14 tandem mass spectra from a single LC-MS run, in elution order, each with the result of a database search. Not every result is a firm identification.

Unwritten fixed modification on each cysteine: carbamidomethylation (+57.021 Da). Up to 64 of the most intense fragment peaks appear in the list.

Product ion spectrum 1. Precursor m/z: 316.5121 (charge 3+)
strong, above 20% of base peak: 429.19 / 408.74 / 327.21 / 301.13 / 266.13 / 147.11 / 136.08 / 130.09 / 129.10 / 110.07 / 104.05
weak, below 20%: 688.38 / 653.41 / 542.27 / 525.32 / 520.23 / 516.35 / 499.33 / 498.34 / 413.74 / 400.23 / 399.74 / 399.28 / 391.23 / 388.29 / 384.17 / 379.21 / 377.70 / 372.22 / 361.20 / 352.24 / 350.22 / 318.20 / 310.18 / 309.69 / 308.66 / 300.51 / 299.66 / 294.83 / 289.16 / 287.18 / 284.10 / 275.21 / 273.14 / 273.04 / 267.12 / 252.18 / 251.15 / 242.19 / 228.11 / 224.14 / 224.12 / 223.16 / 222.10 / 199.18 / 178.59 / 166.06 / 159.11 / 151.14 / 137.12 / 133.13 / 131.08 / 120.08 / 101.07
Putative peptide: MYHQLKK
Confidence in the match: secure
Peak annotations: 129.10 (y1-H2O) | 104.05 (immonium M) | 408.74 (y6++) | 110.07 (immonium H) | 327.21 (y5++) | 136.08 (immonium Y) | 301.13 (int. YH) | 147.11 (y1) | 130.09 (y1-NH3) | 429.19 (int. YHQ) | 266.13 (int. HQ) | 267.12 (a2) | 516.35 (y4) | 499.33 (y4-NH3) | 273.14 (int. YH-CO) | 275.21 (y2) | 498.34 (y4-H2O) | 388.29 (y3) | 653.41 (y5) | 400.23 (y6-NH3++) | 379.21 (int. HQL) | 101.07 (immonium Q) | 542.27 (int. YHQL) | 242.19 (int. LK)

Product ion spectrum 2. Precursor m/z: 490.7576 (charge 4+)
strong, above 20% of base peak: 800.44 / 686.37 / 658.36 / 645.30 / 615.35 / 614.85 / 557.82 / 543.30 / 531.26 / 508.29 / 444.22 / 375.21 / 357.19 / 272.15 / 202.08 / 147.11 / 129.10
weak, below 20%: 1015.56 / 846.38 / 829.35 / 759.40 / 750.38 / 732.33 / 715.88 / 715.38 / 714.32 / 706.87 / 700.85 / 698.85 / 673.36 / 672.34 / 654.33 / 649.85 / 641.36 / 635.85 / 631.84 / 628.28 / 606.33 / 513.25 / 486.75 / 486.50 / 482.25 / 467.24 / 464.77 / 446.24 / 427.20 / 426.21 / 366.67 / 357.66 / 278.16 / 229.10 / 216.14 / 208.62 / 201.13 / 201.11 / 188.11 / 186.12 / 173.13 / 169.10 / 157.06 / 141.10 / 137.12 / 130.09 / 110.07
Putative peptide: KNNSSNSNVSKKEPAPMK
Confidence in the match: secure
Peak annotations: 129.10 (y1-H2O) | 375.21 (y3) | 543.30 (y5) | 508.29 (y9++) | 658.36 (y12++) | 147.11 (y1) | 557.82 (y10++) | 645.30 (b6) | 272.15 (y5++) | 615.35 (y11++ iso1) | 531.26 (b5) | 614.85 (y11++) | 202.08 (int. NS) | 444.22 (b4) | 800.44 (y7) | 357.19 (b3) | 513.25 (b5-H2O) | 130.09 (y1-NH3) | 486.50 (p-NH3++++) | 486.75 (p-NH3++++ iso1) | 654.33 (y6-H2O) | 229.10 (int. PM) | 216.14 (int. SK) | 278.16 (y2) | 628.28 (b6-NH3) | 201.11 (int. PM-CO) | 715.88 (y13++ iso1) | 1015.56 (y9) | 426.21 (b4-H2O) | 672.34 (y6) | 706.87 (y13-NH3++) | 715.38 (y13++) | 427.20 (b4-NH3) | 732.33 (b7) | 846.38 (b8) | 714.32 (b7-H2O) | 446.24 (y4) | 606.33 (y11-NH3++) | 169.10 (int. PA) | 366.67 (b7++) | 829.35 (b8-NH3) | 649.85 (y12-NH3++) | 141.10 (int. PA-CO) | 700.85 (b13-NH3++) | 464.77 (y8++) | 188.11 (y3++) | 357.66 (b7-H2O++) | 750.38 (y14-NH3++)

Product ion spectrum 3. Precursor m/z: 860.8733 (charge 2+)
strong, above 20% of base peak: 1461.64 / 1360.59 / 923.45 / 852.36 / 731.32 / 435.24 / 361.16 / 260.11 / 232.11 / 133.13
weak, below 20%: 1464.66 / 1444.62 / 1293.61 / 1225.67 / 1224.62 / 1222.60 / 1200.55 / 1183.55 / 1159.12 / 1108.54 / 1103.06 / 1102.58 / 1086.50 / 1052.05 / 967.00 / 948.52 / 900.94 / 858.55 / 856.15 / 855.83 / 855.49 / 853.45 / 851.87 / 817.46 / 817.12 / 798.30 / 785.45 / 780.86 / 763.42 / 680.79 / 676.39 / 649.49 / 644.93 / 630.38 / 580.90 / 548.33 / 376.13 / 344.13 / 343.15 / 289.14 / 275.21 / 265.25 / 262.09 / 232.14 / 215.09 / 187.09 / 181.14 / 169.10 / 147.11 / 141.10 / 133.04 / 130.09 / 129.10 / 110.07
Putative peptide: CVTCNYCSQLCKK
Confidence in the match: secure
Peak annotations: 232.11 (a2) | 1461.64 (y11) | 260.11 (b2) | 361.16 (b3) | 852.36 (p-NH3++) | 923.45 (y7) | 731.32 (y11++) | 435.24 (y3) | 1360.59 (y10) | 1200.55 (y9) | 129.10 (y1-H2O) | 548.33 (y4) | 763.42 (y6) | 133.04 (a1) | 275.21 (y2) | 680.79 (y10++) | 851.87 (p-H2O++) | 147.11 (y1) | 343.15 (b3-H2O) | 376.13 (int. TCN) | 262.09 (int. TC) | 1444.62 (y11-NH3) | 798.30 (b6) | 289.14 (int. CK) | 130.09 (y1-NH3) | 676.39 (y5) | 780.86 (y12++)

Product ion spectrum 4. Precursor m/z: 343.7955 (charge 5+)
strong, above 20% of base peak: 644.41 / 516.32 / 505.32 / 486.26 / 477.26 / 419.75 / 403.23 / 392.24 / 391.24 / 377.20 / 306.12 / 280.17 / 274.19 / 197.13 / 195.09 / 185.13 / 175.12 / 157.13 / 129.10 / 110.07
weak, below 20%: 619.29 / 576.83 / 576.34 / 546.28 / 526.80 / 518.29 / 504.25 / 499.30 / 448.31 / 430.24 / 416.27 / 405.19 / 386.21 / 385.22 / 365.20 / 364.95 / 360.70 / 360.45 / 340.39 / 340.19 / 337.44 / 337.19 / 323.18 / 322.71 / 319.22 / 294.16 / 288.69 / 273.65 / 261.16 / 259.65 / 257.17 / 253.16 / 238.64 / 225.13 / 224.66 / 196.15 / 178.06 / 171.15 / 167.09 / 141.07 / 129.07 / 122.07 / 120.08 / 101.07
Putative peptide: QLQGHVVDGHKLEVR
Confidence in the match: secure
Peak annotations: 110.07 (immonium H) | 274.19 (y2) | 516.32 (y4) | 280.17 (y7+++) | 175.12 (y1) | 644.41 (y5) | 477.26 (y8++) | 391.24 (y6++) | 403.23 (y3) | 419.75 (y7++) | 101.07 (a1) | 273.65 (b5-H2O++) | 526.80 (y9++) | 261.16 (y6+++) | 546.28 (b5-H2O) | 340.39 (p-NH3^5) | 340.19 (p-H2O^5) | 257.17 (y2-NH3) | 323.18 (b6-H2O++) | 518.29 (y9-NH3++) | 294.16 (int. GHV) | 322.71 (y5++) | 225.13 (b2-NH3) | 385.22 (y3-H2O)

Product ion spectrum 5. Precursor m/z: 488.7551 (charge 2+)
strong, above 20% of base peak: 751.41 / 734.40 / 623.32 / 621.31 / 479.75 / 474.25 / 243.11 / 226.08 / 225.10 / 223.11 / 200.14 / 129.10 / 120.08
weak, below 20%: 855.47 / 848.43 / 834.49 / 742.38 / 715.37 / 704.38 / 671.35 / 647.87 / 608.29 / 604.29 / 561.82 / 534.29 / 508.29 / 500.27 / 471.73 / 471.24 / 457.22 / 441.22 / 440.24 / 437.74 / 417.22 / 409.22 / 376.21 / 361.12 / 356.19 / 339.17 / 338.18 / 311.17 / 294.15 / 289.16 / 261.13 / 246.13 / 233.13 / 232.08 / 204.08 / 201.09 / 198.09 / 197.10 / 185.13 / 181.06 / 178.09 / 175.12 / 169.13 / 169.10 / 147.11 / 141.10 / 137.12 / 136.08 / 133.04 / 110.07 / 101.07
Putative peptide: QNLFGQNR
Confidence in the match: secure
Peak annotations: 474.25 (y4) | 621.31 (y5) | 479.75 (p-H2O++) | 734.40 (y6) | 120.08 (immonium F) | 225.10 (b2-H2O) | 226.08 (b2-NH3) | 243.11 (b2) | 175.12 (y1) | 339.17 (b3-NH3) | 101.07 (a1) | 848.43 (y7) | 457.22 (y4-NH3) | 338.18 (b3-H2O) | 604.29 (y5-NH3) | 356.19 (b3) | 417.22 (y3) | 289.16 (y2)

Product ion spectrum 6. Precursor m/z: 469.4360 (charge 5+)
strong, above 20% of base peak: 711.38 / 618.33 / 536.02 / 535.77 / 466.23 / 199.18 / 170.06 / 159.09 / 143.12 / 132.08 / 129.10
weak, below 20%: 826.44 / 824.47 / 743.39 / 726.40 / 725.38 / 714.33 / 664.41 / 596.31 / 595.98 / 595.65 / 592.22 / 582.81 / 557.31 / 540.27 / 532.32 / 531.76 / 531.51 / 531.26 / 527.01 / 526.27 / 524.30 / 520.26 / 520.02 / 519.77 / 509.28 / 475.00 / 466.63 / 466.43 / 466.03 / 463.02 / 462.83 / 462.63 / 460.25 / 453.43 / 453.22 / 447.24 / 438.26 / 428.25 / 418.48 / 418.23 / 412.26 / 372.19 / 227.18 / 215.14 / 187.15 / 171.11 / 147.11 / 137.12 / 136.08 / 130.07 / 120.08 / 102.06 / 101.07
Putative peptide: WQDEDGKKQLEKDFSSM[Oxidation]KK
Confidence in the match: probable
Peak annotations: 159.09 (immonium W) | 129.10 (y1-H2O) | 466.23 (p-NH3^5 iso1) | 466.43 (p-NH3^5 iso2) | 596.31 (y5) | 120.08 (immonium F) | 466.03 (p-NH3^5) | 466.63 (p-NH3^5 iso3) | 372.19 (y6++) | 147.11 (y1) | 595.98 (y15+++ iso1) | 102.06 (immonium E) | 557.31 (y14+++) | 595.65 (y15+++) | 509.28 (y4) | 453.22 (b11+++) | 101.07 (immonium Q)

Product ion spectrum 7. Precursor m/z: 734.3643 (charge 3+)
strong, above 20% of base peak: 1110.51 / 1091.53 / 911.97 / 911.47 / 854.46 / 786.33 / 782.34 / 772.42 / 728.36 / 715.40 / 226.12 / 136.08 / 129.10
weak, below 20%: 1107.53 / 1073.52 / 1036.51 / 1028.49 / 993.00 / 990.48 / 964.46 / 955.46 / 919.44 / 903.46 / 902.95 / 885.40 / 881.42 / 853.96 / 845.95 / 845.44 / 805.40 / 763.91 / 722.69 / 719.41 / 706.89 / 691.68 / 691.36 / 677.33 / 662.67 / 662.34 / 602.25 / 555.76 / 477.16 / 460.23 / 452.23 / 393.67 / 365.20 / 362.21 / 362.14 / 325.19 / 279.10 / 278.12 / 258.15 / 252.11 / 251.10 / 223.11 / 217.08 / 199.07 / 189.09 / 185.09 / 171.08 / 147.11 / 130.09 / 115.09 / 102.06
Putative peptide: ESYDYNPNKTNRPFISQK
Confidence in the match: secure
Peak annotations: 136.08 (immonium Y) | 715.40 (y12++) | 728.36 (p-H2O+++) | 911.97 (y15++ iso1) | 854.46 (y14++ iso1) | 911.47 (y15++) | 772.42 (y13++) | 129.10 (y1-H2O) | 662.67 (y16+++ iso1) | 477.16 (b4-H2O) | 853.96 (y14++) | 189.09 (a2) | 993.00 (y16++) | 147.11 (y1) | 279.10 (int. YD) | 199.07 (b2-H2O) | 217.08 (b2) | 662.34 (y16+++) | 903.46 (y15-NH3++ iso1) | 763.91 (y13-NH3++) | 362.14 (b3-H2O) | 362.21 (y3) | 706.89 (y12-NH3++) | 130.09 (y1-NH3) | 251.10 (int. SY) | 102.06 (a1) | 902.95 (y15-NH3++) | 258.15 (y2-NH3) | 223.11 (int. SY-CO) | 1036.51 (y17++) | 719.41 (y6) | 845.44 (y14-NH3++) | 278.12 (int. YN)

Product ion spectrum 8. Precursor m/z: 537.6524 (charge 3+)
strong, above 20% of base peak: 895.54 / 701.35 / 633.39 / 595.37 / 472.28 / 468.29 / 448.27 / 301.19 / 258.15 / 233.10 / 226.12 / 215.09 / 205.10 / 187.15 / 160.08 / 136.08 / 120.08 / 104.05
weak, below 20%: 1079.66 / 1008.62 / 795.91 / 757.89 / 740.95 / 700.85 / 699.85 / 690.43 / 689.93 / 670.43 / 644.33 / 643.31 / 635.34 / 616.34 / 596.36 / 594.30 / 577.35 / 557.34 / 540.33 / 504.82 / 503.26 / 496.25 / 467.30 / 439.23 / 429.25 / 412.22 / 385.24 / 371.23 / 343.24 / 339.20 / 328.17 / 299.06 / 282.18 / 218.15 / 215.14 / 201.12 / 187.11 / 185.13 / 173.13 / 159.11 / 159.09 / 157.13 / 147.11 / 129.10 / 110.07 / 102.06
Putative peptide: MTISVALPQLKQPGK
Confidence in the match: secure
Peak annotations: 895.54 (y8) | 448.27 (y8++) | 258.15 (int. SVA) | 205.10 (a2) | 104.05 (immonium M) | 301.19 (y3) | 215.09 (b2-H2O) | 233.10 (b2) | 633.39 (y12++) | 187.11 (y2-NH3) | 129.10 (y1-H2O) | 371.23 (int. ISVA) | 1079.66 (y10) | 690.43 (y13++ iso1) | 689.93 (y13++) | 540.33 (y10++) | 328.17 (b3-H2O) | 504.82 (y9++) | 670.43 (y6) | 1008.62 (y9) | 282.18 (int. ALP) | 339.20 (int. LPQ) | 412.22 (y4-NH3) | 467.30 (int. PQLK) | 147.11 (y1) | 429.25 (y4) | 557.34 (y5)

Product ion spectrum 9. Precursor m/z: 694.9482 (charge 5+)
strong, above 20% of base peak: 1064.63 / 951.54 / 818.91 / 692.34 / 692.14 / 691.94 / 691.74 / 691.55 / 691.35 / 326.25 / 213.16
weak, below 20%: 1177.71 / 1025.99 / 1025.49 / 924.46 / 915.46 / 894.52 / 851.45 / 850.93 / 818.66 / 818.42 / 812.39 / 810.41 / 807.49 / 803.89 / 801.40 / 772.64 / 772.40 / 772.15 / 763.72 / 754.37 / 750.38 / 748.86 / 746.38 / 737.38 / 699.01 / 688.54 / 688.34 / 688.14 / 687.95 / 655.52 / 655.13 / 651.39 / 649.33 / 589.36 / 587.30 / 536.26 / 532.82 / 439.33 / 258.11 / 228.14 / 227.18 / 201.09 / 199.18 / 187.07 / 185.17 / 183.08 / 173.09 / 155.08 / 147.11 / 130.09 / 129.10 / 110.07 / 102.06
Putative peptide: EAGEANKAIQDHLLEVEQSKDQMEKEMLEK
Confidence in the match: uncertain
Peak annotations: 691.55 (p-NH3^5) | 691.74 (p-NH3^5 iso1) | 691.94 (p-NH3^5 iso2) | 692.14 (p-NH3^5 iso3) | 691.35 (p-H2O^5) | 129.10 (y1-H2O) | 688.34 (b19+++) | 173.09 (a2) | 102.06 (a1) | 801.40 (b15-H2O++) | 147.11 (y1) | 812.39 (y13++) | 183.08 (b2-H2O) | 649.33 (y5) | 110.07 (immonium H) | 130.09 (y1-NH3) | 803.89 (y13-NH3++) | 201.09 (b2) | 810.41 (b15++) | 915.46 (b17-H2O++) | 850.93 (b16-H2O++) | 924.46 (b17++) | 258.11 (b3) | 737.38 (b14-NH3++)

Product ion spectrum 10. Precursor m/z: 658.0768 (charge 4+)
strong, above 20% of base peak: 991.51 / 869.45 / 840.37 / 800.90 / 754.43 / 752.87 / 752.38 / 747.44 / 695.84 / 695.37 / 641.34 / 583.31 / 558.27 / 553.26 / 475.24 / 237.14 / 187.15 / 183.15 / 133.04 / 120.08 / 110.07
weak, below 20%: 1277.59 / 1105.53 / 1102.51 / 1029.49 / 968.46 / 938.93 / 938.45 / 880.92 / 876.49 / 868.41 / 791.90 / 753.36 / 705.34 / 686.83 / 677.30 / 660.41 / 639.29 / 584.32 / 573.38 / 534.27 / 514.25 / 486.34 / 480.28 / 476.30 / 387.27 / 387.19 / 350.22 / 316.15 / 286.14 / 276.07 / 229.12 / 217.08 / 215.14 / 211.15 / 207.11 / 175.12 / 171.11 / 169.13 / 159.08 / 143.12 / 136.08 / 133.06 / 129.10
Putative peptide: VHLSFGLDCPILGDHKYSDWNR
Confidence in the match: secure
Peak annotations: 800.90 (y13++) | 695.84 (y11++) | 641.34 (b6) | 133.04 (immonium C(cam)) | 869.45 (b8) | 183.15 (int. PI-CO) | 840.37 (y6) | 754.43 (b7) | 120.08 (immonium F) | 237.14 (b2) | 110.07 (immonium H) | 553.26 (y8++) | 475.24 (y3) | 752.87 (y12++ iso1) | 752.38 (y12++) | 211.15 (int. PI) | 1029.49 (b9) | 350.22 (b3) | 639.29 (y10++) | 534.27 (y13+++) | 584.32 (b5) | 175.12 (y1) | 677.30 (y5) | 136.08 (immonium Y) | 968.46 (y7) | 1105.53 (y8) | 880.92 (y14++) | 276.07 (int. DC) | 686.83 (y11-H2O++) | 229.12 (int. LD) | 791.90 (y13-H2O++) | 171.11 (int. GL) | 143.12 (int. GL-CO) | 286.14 (int. GLD)

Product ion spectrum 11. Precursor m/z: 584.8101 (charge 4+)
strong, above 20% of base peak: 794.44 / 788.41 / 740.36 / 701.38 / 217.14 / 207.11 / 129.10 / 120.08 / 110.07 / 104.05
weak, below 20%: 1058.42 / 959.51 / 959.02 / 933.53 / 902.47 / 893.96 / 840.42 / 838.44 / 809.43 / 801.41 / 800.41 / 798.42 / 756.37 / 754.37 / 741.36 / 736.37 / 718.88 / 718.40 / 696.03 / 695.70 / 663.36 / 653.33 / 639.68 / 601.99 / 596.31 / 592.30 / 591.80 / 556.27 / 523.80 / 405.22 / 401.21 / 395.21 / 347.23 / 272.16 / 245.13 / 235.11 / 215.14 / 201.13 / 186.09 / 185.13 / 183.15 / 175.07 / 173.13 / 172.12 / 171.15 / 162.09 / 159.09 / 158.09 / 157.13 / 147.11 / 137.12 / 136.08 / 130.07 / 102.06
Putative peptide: SFNALQEEKQDLSKEIESLK
Confidence in the match: secure
Peak annotations: 207.11 (a2) | 120.08 (immonium F) | 701.38 (y18+++) | 129.10 (y1-H2O) | 663.36 (y17+++) | 893.96 (y15-NH3++) | 838.44 (y14++) | 235.11 (b2) | 902.47 (y15++) | 639.68 (y16+++) | 959.02 (y16++) | 933.53 (y8) | 523.80 (y9++) | 147.11 (y1) | 601.99 (y15+++) | 718.40 (y6) | 102.06 (immonium E) | 347.23 (y3)

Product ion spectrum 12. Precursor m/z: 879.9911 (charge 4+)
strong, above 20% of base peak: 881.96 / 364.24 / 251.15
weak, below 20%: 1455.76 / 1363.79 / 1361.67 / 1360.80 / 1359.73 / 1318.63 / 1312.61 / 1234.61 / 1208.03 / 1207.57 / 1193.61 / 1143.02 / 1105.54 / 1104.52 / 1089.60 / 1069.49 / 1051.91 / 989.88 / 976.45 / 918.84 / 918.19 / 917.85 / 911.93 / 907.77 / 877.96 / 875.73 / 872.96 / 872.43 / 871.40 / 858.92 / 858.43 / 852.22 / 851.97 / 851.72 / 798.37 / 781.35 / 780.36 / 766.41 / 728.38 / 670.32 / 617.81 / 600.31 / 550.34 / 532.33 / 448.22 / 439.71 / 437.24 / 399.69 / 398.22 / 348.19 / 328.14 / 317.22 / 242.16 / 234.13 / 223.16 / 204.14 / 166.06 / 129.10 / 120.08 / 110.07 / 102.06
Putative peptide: IHISVSEPIIPFRETITKPPKVDMVNEEIGK
Confidence in the match: uncertain
Peak annotations: 251.15 (b2) | 364.24 (b3) | 728.38 (y13++) | 1089.60 (y29+++) | 1051.91 (y28+++) | 851.97 (b15-NH3++) | 110.07 (immonium H) | 120.08 (immonium F) | 223.16 (a2) | 204.14 (y2) | 129.10 (y1-H2O) | 918.19 (y24+++ iso1) | 989.88 (y26+++) | 532.33 (b5-H2O) | 851.72 (y30++++) | 317.22 (y3) | 1455.76 (y13) | 875.73 (p-NH3++++) | 102.06 (immonium E) | 917.85 (y24+++) | 550.34 (b5)

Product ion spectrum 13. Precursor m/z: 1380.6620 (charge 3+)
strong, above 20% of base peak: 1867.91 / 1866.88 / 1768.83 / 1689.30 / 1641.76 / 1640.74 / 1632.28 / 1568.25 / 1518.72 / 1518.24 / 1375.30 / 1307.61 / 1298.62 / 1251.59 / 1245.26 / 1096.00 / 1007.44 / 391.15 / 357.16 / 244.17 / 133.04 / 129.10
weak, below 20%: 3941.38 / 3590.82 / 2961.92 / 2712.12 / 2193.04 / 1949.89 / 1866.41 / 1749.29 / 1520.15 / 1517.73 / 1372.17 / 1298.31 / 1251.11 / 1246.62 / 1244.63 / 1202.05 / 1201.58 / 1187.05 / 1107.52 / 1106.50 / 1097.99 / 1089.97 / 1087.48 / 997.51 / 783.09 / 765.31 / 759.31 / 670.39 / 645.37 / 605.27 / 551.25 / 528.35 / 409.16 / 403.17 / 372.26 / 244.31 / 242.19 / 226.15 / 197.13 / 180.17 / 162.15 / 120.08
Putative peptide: FTCPVCLEVYEKPVQVPCGHVFCSACLQECLKPK
Confidence in the match: probable
Peak annotations: 133.04 (immonium C(cam)) | 391.15 (b3-H2O) | 1096.00 (y18++) | 1298.62 (y22-H2O++) | 129.10 (y1-H2O) | 357.16 (int. CPV) | 1307.61 (y22++) | 244.17 (y2) | 1007.44 (b8) | 1518.24 (y25++ iso1) | 1640.74 (y13) | 605.27 (b5) | 1246.62 (y10) | 1866.41 (y31++) | 409.16 (b3) | 1517.73 (y25++) | 120.08 (immonium F) | 645.37 (y5) | 1106.50 (b9) | 1087.48 (y18-NH3++) | 372.26 (y3) | 226.15 (y2-H2O) | 403.17 (int. CLE) | 765.31 (b6)

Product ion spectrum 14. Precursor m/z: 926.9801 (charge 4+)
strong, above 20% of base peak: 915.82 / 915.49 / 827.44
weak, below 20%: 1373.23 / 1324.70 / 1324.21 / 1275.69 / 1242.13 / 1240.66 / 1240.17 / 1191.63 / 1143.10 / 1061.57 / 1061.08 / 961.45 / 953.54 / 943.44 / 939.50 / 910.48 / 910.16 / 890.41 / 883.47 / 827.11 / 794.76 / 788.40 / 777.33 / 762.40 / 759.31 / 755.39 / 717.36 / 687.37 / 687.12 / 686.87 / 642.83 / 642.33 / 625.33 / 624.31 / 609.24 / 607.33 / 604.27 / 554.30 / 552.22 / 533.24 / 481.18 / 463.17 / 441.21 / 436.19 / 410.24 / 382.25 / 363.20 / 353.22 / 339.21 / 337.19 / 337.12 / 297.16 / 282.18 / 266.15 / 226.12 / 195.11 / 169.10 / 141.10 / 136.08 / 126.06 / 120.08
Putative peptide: [Acetyl]-MYSGAGPALAPPAPPPPIQGYAFKPPPRPDFGTSGR
Confidence in the match: probable
Peak annotations: 915.82 (y26+++ iso1) | 915.49 (y26+++) | 827.44 (y23+++ iso1) | 827.11 (y23+++) | 777.33 (b8) | 266.15 (int. APP) | 552.22 (b5) | 609.24 (b6) | 463.17 (b4-H2O) | 1324.70 (y25++ iso1) | 1191.63 (y22++) | 624.31 (y6) | 136.08 (immonium Y) | 890.41 (b9) | 481.18 (b4) | 762.40 (y21+++) | 961.45 (b10) | 1143.10 (y21++) | 1324.21 (y25++) | 337.19 (int. APPA) | 794.76 (y22+++) | 353.22 (int. PALA) | 642.83 (y12++ iso1) | 642.33 (y12++) | 363.20 (int. PPAP) | 120.08 (immonium F) | 943.44 (b10-H2O) | 282.18 (int. PAL) | 226.12 (int. AGP) | 337.12 (b2) | 759.31 (b8-H2O) | 339.21 (int. PIQ) | 297.16 (int. AGPA)

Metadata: Source species: Homo sapiens. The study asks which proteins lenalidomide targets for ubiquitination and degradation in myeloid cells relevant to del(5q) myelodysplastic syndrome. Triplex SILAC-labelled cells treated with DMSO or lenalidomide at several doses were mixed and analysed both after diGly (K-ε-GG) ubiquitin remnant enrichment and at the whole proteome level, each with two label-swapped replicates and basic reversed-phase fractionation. Digested with trypsin. Fragmented using HCD.